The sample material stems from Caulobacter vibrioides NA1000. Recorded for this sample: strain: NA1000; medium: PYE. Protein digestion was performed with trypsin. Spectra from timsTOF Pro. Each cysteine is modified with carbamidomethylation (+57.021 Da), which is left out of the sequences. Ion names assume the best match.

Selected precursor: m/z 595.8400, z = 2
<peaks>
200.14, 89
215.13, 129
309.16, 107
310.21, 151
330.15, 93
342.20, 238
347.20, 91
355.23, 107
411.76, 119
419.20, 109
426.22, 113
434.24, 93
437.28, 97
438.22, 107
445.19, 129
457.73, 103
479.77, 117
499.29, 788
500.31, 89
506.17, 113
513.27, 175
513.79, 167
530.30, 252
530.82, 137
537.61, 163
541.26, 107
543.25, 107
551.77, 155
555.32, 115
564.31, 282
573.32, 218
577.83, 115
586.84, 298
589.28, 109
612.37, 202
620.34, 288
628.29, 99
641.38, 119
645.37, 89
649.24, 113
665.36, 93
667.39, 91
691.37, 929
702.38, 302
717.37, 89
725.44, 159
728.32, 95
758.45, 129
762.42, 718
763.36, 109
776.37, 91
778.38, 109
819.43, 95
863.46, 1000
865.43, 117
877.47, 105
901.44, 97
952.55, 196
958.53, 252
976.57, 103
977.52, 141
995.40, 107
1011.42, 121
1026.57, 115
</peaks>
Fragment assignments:
y6 620.34
y7 +A 691.37
y8 +A 762.42
y9 +T 863.46
b5 500.31
y10-H2O 958.53
y10-H2O²⁺ 479.77
b3-H2O 310.21
b11-H2O 1026.57
Matches:
- LTLTAAPSFAAK (fairly high)
Mods: none
Monoisotopic mass: 1189.6707 Da
Precursor mass error: -4.4 ppm
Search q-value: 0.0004
From protein: LysR-family transcriptional regulator (CCNA_01174, A0A0H3C7A7)
Species: Caulobacter vibrioides
Neutral mass: 1189.665 Da
Residues the ladder does not order: L1-L3, P7-K12